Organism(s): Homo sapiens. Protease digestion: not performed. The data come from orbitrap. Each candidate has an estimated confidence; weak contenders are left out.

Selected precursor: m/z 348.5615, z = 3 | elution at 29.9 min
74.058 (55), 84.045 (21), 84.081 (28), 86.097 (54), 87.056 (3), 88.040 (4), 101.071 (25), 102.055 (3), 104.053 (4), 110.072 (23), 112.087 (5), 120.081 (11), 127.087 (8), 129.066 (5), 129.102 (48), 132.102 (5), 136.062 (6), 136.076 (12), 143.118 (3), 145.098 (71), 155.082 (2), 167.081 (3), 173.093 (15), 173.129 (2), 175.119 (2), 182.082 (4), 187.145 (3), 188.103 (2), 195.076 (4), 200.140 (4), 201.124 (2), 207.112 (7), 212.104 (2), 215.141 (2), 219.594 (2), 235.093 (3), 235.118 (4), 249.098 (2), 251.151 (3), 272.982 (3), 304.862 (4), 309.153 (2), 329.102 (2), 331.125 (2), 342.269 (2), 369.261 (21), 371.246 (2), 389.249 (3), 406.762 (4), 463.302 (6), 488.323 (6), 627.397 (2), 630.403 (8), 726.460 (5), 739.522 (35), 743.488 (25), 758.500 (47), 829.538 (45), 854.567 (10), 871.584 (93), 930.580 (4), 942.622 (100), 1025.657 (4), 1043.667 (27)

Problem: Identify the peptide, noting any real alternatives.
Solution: TAKVRVTRL
Estimated confidence: 99%

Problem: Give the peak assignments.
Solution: 942.622 = y8, 871.584 = y7, 145.098 = a2, 86.097 = L/I immonium, 84.081 = K-17 immonium, 1043.667 = precursor, 743.488 = y6, 173.093 = b2, 854.567 = y7-17, 488.323 = y4, 463.302 = y8-17^2+, 132.102 = y1, 726.460 = y6-17, 112.087 = R-17 immonium, 200.140 = internal-AK, 389.249 = y3, 155.082 = b2-18, 371.246 = y3-18, 173.129 = internal-VT-28, 627.397 = y5-17, 201.124 = internal-VT

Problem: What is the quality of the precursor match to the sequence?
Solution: Theoretical m/z = 348.5610, thus error = +1.5 ppm.

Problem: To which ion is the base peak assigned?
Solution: Peak at m/z 942.622, assigned y8: the last 8 residues (AKVRVTRL), charge 1+.